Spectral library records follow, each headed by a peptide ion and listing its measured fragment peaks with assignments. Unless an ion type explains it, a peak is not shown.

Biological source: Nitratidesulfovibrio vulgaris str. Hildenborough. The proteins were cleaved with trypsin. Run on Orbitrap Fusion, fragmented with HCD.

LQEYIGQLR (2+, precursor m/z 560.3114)
(175.119,15) = y1;
(242.151,18) = b2;
(473.285,24) = y4;
(586.369,50) = y5;
(749.434,21) = y6;
(878.481,100) = y7;
(989.519,16) = y8-17
How sure: 0.99